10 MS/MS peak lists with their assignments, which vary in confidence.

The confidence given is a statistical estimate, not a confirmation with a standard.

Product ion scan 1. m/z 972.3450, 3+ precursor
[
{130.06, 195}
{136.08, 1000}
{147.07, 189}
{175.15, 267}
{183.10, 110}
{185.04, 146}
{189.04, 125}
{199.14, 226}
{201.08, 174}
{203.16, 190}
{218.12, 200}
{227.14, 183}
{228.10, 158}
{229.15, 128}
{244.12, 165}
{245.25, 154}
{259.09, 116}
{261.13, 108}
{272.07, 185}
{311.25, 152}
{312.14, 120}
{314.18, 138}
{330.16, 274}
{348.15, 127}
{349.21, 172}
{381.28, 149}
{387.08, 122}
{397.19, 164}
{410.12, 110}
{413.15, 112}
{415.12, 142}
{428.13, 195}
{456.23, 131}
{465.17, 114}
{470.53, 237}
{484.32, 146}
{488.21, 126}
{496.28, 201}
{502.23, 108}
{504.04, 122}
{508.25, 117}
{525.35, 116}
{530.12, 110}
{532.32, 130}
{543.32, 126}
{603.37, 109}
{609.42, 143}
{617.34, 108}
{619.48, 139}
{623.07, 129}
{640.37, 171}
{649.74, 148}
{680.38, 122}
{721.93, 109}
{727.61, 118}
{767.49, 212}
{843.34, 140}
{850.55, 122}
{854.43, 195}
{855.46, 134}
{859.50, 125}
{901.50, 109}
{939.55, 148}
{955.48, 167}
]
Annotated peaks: 130.06 [y1-17], 147.07 [y1], 175.15 [y3^2 or a2], 185.04 [b2-18], 201.08 [y2-17], 218.12 [y2], 272.07 [b3-18], 349.21 [y3], 387.08 [b4-18], 496.28 [y4], 609.42 [y5], 680.38 [y6], 767.49 [y7], 854.43 [y8], 855.46 [y8 iso1], 955.48 [y9]
Proposed sequence: DSSDDSDS(+79.97)SEESDIDS(+79.97)ETSSALFMAK
Confidence: 15%
Next best: DSSDDSDSS(+79.97)EESDIDS(+79.97)ETSSALFMAK 10%; DSSDDSDS(+79.97)SEES(+79.97)DIDSETSSALFMAK 10%; DSSDDSDSS(+79.97)EES(+79.97)DIDSETSSALFMAK 10%; another sequence or form 55%
Positional isomers that this scan does not fully resolve.

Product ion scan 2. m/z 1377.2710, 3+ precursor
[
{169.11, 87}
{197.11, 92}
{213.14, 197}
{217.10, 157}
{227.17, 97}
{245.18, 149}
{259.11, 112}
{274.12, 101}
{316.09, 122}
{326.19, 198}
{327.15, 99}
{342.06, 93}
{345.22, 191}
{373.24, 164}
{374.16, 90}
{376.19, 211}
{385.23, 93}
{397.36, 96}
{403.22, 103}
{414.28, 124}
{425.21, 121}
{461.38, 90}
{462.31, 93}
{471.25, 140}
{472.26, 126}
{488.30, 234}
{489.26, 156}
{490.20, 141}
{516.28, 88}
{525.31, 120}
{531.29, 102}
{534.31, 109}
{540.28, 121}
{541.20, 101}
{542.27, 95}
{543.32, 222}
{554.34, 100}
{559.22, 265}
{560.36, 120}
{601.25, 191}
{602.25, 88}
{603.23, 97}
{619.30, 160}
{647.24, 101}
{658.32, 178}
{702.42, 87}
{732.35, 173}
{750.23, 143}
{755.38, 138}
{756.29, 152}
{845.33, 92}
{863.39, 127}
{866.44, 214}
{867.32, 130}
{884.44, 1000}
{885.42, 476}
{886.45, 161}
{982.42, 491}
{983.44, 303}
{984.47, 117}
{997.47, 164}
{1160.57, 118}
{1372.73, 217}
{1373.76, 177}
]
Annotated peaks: nothing assigned
Proposed sequence: no reliable match

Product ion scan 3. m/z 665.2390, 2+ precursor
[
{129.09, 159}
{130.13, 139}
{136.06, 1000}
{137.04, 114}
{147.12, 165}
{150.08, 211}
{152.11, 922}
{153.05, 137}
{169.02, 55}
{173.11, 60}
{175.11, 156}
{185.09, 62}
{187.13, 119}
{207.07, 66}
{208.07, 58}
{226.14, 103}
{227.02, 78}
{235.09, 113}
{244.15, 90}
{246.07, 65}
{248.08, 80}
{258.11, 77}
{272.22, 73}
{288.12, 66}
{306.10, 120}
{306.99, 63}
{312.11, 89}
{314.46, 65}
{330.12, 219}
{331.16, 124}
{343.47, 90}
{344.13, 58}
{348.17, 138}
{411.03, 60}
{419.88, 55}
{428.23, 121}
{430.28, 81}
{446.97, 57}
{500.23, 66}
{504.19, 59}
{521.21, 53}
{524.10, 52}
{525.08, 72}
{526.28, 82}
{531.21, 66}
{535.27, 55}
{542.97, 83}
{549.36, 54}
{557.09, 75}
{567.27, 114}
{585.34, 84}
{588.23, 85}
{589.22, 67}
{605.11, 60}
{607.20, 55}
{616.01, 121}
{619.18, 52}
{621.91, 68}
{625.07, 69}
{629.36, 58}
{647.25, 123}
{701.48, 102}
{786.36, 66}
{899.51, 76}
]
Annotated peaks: 129.09 [y1-18], 147.12 [y1], 207.07 [a2], 235.09 [b2], 244.15 [y2-18], 330.12 [b3-18], 348.17 [b3], 430.28 [y4-98], 531.21 [y5-98], 542.97 [y10-98^2], 588.23 [y6-98], 629.36 [y5], 701.48 [b6]
Proposed sequence: M(+15.99)SIS(+79.97)EGTVS(+79.97)DK
Confidence: 75%
Next best: M(+15.99)SIS(+79.97)EGT(+79.97)VSDK 10%; M(+15.99)S(+79.97)ISEGTVS(+79.97)DK 5%
Positional isomers that this scan does not fully resolve.

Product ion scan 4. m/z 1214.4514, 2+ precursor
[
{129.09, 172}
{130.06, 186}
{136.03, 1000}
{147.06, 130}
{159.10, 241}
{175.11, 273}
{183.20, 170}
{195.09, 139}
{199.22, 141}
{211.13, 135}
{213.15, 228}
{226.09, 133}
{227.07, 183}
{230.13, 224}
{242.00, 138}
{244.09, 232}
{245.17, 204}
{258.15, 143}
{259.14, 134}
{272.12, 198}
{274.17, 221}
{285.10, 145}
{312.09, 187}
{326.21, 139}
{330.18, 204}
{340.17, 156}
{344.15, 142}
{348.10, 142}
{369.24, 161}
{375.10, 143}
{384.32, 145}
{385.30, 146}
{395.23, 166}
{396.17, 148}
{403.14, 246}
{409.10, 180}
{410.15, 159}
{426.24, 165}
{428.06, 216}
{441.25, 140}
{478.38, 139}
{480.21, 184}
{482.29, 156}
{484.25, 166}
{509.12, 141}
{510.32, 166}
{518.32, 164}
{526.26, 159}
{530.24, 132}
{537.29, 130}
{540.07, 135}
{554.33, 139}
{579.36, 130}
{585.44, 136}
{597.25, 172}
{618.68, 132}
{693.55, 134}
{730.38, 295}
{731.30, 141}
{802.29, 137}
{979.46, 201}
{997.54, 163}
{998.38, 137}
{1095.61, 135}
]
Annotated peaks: 175.11 [y1], 183.20 [b2-98], 274.17 [y2], 340.17 [a3], 384.32 [b4-98], 403.14 [y3], 482.29 [b4], 518.32 [y4], 730.38 [y6], 731.30 [y6 iso1], 997.54 [y9-98 or b10-98], 1095.61 [y9 or b10]
Proposed sequence: S(+79.97)LSNSNPDISGT(+79.97)PTS(+79.97)PDDEVR
Confidence: 25%
Next best: S(+79.97)LSNSNPDIS(+79.97)GTPTS(+79.97)PDDEVR 15%; SLSNSNPDIS(+79.97)GT(+79.97)PTS(+79.97)PDDEVR 10%; SLSNS(+79.97)NPDISGT(+79.97)PTS(+79.97)PDDEVR 10%; another sequence or form 40%
Positional isomers that this scan does not fully resolve.

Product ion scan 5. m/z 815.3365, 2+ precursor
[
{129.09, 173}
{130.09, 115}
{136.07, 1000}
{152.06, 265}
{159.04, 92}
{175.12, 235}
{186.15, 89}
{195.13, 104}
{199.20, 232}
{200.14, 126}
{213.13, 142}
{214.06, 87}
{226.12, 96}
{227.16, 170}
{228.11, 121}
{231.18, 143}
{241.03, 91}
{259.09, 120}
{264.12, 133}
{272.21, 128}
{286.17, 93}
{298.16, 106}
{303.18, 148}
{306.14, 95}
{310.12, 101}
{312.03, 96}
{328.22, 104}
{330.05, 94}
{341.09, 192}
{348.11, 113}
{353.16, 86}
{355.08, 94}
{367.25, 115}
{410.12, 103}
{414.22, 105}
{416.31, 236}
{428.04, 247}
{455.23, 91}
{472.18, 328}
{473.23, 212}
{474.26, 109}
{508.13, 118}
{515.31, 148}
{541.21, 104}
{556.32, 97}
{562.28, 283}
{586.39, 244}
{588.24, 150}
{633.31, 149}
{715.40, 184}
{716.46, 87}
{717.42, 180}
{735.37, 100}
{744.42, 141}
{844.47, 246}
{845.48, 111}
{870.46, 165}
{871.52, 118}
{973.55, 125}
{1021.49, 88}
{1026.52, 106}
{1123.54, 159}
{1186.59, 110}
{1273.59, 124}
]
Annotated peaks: 175.12 [y1], 231.18 [a2], 241.03 [b2-18], 259.09 [b2], 286.17 [y2-17], 303.18 [y2], 416.31 [y3], 472.18 [b5-98], 515.31 [y4], 586.39 [y5], 715.40 [y6], 716.46 [y6 iso1], 844.47 [y7], 845.48 [y7 iso1], 973.55 [y8], 1186.59 [y11-98], 1273.59 [y12-98]
Proposed sequence: EESGS(+79.97)SEEEAVLQR
Confidence: 40%
Next best: EESGSS(+79.97)EEEAVLQR 40%; EES(+79.97)GSSEEEAVLQR 15%
Positional isomers that this scan does not fully resolve.

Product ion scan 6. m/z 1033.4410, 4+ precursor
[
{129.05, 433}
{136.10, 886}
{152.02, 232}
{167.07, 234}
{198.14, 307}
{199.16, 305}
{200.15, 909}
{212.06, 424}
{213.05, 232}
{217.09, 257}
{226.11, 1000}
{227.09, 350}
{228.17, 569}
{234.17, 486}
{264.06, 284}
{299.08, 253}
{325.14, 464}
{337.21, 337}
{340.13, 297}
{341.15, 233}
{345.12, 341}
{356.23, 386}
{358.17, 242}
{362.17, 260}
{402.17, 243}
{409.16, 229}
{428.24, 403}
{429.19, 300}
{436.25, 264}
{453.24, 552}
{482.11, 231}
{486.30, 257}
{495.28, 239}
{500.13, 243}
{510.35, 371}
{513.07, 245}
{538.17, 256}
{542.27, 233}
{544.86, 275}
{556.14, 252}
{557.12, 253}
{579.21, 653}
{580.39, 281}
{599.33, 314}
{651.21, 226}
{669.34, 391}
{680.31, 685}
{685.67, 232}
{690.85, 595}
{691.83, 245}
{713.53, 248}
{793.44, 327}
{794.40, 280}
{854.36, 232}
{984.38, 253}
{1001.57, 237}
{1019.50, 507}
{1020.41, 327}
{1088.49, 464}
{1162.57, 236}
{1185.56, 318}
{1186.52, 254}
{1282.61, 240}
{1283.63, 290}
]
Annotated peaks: nothing assigned
Proposed sequence: no confident match

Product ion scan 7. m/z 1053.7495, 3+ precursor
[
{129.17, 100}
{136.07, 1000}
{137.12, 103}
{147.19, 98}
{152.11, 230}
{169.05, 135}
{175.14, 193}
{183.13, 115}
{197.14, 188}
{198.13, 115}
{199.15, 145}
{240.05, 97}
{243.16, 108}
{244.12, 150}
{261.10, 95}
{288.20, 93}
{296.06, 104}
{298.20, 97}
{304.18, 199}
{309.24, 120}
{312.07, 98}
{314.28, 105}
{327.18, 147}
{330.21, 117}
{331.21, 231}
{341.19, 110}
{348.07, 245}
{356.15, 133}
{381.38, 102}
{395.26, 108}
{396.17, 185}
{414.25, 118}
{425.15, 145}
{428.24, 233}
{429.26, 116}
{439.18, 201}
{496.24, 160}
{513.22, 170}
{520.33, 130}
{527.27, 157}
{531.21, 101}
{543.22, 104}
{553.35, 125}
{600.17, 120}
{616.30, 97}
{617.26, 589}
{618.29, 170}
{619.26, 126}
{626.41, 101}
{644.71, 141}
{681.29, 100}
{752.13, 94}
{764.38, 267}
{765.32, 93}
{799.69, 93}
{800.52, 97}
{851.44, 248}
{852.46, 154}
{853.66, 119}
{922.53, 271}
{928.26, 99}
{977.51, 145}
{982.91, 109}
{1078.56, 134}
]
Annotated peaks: nothing assigned
Proposed sequence: no peptide assigned

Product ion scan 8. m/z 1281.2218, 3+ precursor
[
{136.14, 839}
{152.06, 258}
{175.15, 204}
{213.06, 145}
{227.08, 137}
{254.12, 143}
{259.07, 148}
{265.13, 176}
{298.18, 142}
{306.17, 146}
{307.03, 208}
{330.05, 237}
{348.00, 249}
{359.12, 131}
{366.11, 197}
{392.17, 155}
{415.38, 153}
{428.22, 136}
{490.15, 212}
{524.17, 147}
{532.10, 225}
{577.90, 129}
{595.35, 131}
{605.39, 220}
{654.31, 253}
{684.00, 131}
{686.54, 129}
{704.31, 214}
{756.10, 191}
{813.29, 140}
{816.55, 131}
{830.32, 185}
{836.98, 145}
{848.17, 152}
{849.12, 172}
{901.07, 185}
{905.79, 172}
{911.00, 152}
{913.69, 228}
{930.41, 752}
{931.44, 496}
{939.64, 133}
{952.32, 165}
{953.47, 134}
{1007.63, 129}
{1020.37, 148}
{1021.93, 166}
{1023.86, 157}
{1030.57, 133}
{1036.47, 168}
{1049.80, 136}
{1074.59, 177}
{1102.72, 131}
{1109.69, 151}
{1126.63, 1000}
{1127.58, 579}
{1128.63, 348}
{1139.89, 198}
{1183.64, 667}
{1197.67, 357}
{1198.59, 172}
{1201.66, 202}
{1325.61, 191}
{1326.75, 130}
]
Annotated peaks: nothing assigned
Proposed sequence: no confident match

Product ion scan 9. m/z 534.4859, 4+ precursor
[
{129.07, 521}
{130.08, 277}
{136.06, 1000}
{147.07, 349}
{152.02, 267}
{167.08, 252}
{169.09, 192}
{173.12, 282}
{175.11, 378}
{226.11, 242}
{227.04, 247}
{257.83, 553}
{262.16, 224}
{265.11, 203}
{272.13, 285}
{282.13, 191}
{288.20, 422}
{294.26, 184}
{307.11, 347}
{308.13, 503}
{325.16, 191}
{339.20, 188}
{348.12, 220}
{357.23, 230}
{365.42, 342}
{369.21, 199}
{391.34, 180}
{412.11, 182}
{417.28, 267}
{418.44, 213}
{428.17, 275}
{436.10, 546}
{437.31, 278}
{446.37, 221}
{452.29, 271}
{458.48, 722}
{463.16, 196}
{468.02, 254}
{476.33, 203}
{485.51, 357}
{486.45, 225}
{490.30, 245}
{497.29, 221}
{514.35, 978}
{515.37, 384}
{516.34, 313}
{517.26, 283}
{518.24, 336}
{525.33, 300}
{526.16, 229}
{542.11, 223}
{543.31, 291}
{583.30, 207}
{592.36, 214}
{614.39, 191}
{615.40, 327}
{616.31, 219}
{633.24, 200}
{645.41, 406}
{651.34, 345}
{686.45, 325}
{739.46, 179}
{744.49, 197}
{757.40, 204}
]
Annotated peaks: 175.11 [y1], 257.83 [y4^2], 288.20 [y2], 369.21 [b4-98], 417.28 [y3], 463.16 [b8^2 or b9-98^2], 497.29 [y4-17], 514.35 [y4], 515.37 [y4 iso1], 592.36 [b12-98^2], 615.40 [y5], 633.24 [b6-98], 686.45 [y6], 739.46 [y7-18], 757.40 [y7]
Proposed sequence: GNKS(+79.97)PS(+79.97)PPPDGSPAATPEIR
Confidence: 50%
Next best: GNKS(+79.97)PSPPPDGS(+79.97)PAATPEIR 40%; GNKSPS(+79.97)PPPDGS(+79.97)PAATPEIR 10%
Positional isomers that this scan does not fully resolve.

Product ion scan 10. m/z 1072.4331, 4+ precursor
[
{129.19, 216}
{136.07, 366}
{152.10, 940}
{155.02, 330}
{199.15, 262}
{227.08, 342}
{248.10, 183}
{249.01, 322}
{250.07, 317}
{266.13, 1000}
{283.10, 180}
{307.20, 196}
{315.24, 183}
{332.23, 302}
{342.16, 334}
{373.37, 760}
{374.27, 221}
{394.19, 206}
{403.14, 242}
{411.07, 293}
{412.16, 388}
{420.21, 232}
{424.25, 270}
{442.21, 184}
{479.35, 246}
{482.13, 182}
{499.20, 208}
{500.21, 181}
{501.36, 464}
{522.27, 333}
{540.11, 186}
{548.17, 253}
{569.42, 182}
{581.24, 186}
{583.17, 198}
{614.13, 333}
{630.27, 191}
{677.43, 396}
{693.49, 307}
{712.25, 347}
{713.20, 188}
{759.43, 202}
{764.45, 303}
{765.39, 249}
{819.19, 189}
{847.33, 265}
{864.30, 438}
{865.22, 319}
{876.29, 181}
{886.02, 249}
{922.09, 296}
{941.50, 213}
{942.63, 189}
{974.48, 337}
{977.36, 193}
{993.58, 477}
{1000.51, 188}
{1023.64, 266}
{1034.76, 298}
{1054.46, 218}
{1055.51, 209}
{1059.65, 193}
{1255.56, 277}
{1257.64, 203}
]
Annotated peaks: nothing assigned
Proposed sequence: unassigned

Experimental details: The sample was obtained from Mus musculus. Run on Orbitrap Fusion Lumos. MS2 resolution: low (0.5 m/z tolerance).